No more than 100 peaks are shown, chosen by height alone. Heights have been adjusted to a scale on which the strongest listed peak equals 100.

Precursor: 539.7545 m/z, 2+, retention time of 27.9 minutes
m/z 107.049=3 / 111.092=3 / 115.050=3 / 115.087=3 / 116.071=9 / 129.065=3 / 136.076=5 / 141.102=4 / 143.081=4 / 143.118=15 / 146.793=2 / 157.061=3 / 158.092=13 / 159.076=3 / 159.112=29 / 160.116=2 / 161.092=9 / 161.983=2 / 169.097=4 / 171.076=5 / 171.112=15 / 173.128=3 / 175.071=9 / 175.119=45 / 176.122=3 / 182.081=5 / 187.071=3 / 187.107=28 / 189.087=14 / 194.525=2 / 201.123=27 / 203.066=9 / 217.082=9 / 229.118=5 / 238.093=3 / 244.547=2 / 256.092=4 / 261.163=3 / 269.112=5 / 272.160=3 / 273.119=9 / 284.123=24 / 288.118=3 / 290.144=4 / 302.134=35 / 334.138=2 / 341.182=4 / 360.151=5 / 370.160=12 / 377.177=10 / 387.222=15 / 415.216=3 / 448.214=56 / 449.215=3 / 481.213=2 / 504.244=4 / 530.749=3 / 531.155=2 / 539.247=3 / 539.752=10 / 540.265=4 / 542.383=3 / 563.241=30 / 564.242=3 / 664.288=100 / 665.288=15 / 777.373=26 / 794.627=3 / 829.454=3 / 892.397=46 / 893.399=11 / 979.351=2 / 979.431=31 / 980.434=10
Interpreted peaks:
158.092: y1-NH3
159.076: internal-AS
159.112: a2
160.116: a2 M+1
169.097: b2-H2O
175.071: internal-SD-CO
175.119: y1
176.122: y1 M+1
187.071: internal-DA
187.107: b2
189.087: internal-TD-CO
201.123: internal-DI-CO
203.066: internal-SD
217.082: internal-TD
229.118: internal-DI
273.119: y2-NH3
284.123: b3-H2O
288.118: internal-TDA
290.144: y2
302.134: b3
360.151: y3-NH3
377.177: y3
387.222: a4
415.216: b4
448.214: y4
449.215: y4 M+1
481.213: y9-H2O^2
530.749: prec-H2O^2
539.752: prec^2
563.241: y5
564.242: y5 M+1
664.288: y6
665.288: y6 M+1
777.373: y7
892.397: y8
893.399: y8 M+1
979.431: y9
980.434: y9 M+1
Assignment: VSDITDASDR
Reliability: 99%
Modified residues: none; Molecular formula: C42H71N13O20; Explained intensity: 80%; Bonds covered: 9 of 9; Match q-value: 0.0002; Protein match: Coatomer subunit delta (bma-copd-1, A0A0K0J4R9); Taxon: Brugia malayi; Precursor neutral mass: 1077.494 Da

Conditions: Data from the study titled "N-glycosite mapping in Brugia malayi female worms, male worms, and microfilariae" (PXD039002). The sample is from Brugia malayi. Sample conditions: material: whole worms; time: adult female; treatment: PNGase F deglycosylation in 18O water; extract: total tryptic peptides (no enrichment). Cleaved with trypsin. Peptides were fragmented with HCD and the spectra were recorded on Q Exactive.